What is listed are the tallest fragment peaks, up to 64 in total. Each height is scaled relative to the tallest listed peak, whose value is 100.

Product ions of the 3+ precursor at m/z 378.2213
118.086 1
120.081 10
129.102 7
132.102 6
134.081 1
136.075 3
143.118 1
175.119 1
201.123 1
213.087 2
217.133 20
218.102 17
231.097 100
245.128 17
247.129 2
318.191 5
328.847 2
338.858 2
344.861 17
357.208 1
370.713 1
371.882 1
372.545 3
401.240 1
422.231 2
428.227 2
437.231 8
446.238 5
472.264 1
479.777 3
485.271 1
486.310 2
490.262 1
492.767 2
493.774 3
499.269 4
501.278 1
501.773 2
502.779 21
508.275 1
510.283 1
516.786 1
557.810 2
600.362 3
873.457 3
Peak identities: 132.102 y1, 247.129 y2, 502.779 y9++, 600.362 b5, 501.278 b9++, 493.774 y9-H2O++, 492.767 b9-NH3++, 372.545 precursor-NH3+++, 120.081 immonium F
Leading candidate: KPRAFKGTDL (strong)
Chemical formula: C51H85N15O14 | Mass error: +1.8 ppm | Taxon: Homo sapiens | Observed mass: 1131.642 Da | Order not shown by the fragments: P2-F5, K6-T8

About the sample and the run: Organism of origin: Homo sapiens. W6/32 immunoprecipitation of MHC class I from CHAPS lysates, TFA elution, split onto C18 Sep-Pak with 5/20/35/50% ACN or sequential elution, C18 desalting; nanoLC (EASY-nLC 1200, C18-AQ, 44 min) on Orbitrap Exploris 480 / Q Exactive, DDA. The sample: strain: LP-1; material: cell line MHC class I immunopeptides; extract: sequential acetonitrile elution (mix). Proteolytic digestion was not part of the sample preparation. Dissociation method: HCD.